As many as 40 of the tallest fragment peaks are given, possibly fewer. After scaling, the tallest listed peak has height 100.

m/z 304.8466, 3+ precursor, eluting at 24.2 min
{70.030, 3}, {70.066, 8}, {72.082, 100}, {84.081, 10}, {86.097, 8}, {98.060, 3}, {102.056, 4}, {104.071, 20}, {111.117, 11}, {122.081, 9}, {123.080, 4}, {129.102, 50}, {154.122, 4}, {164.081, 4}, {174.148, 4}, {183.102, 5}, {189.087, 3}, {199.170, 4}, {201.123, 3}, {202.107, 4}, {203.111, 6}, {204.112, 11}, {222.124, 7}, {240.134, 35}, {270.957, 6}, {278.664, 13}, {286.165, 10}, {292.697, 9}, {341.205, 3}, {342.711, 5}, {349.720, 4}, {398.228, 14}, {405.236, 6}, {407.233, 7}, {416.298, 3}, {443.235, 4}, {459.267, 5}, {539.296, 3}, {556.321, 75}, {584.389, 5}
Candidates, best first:
* VEKPGNRL, 99%
Modifications: none
Theoretical neutral mass: 911.5189 Da
Explained intensity: 52%
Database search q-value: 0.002
Protein: Mitochondrial import inner membrane translocase subunit Tim8 B (TIMM8B, Q9Y5J9)
Residues: 41-48
Measured neutral mass: 911.518 Da
Order not shown by the fragments: G5-L8
Marked peaks: 70.066 imm(P), 72.082 imm(V), 84.081 imm(K-NH3), 86.097 imm(L/I), 102.056 imm(E), 201.123 a2, 278.664 y5 2+, 342.711 y6 2+, 398.228 y7-H2O 2+, 407.233 y7 2+, 459.267 y4, 539.296 y5-NH3, 556.321 y5

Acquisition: In terms of species, the sample is from Homo sapiens. Sample details: strain: HMy2.C1R transfected with HLA-B*40:02; material: B lymphoblastoid cells; extract: HLA class I-bound peptides (W6/32 immunoaffinity, acid elution). Note that the peptides were measured with no protease digestion. Acquisition: HCD on Q Exactive.